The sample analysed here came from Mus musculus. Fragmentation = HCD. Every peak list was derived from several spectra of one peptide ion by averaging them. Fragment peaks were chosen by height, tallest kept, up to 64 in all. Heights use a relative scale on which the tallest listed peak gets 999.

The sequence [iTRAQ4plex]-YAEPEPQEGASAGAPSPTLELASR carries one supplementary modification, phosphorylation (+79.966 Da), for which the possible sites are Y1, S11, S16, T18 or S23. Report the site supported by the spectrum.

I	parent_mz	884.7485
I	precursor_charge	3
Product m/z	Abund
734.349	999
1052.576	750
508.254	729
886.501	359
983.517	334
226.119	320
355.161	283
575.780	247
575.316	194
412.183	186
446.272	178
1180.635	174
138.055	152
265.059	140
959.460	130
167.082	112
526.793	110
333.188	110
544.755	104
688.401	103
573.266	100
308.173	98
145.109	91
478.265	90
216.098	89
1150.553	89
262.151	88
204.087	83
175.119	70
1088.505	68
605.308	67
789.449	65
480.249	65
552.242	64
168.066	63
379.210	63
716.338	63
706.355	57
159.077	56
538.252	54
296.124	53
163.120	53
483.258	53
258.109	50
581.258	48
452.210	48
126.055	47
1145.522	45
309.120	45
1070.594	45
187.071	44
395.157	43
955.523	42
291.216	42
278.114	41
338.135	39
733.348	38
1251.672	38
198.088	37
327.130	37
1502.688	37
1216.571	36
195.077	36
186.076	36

Compatible with y7+ at 789.449 and y8+ at 886.501: S16. Not compatible: T18. The assignment to S16 agrees with y10++ at 575.780, y10+ at 1150.553 and b14+ at 1502.688, while the assignment to S11 does not. Judged by y4+ at 446.272, y5+ at 575.316 and y8+ at 886.501, the fit is to S16 and not to S23. Site assignment: S16 ([iTRAQ4plex]-YAEPEPQEGASAGAPS[Phospho]PTLELASR).

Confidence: very strong, 99%
Fragment ions: 734.349 = b5+, 1052.576 = y10-H3PO4+, 508.254 = b3+, 886.501 = y8+, 226.119 = internal PQ, 355.161 = internal EPQ, 575.780 = y10++, 575.316 = y5+, 412.183 = internal PQEG, 446.272 = y4+, 1180.635 = y12-H3PO4+, 265.059 = internal PS[Phospho], 959.460 = b7+, 526.793 = y10-H3PO4++, 333.188 = y3+, 688.401 = y6+, 308.173 = b1+, 145.109 = tag ion, 478.265 = y9-H3PO4++, 216.098 = internal GAS, 1150.553 = y10+, 262.151 = y2+, 175.119 = y1+, 1088.505 = b8+, 605.308 = b4+, 789.449 = y7+, 379.210 = b2+, 716.338 = b5-H2O+, 706.355 = a5+, 159.077 = internal AS, 258.109 = internal QE, 581.258 = internal PEPQE, 452.210 = internal PEPQ, 1145.522 = b9+, 187.071 = internal EG, 955.523 = y9-H3PO4+, 1251.672 = y13-H3PO4+, 198.088 = internal GAS-H2O, 1502.688 = b14+, 1216.571 = b10+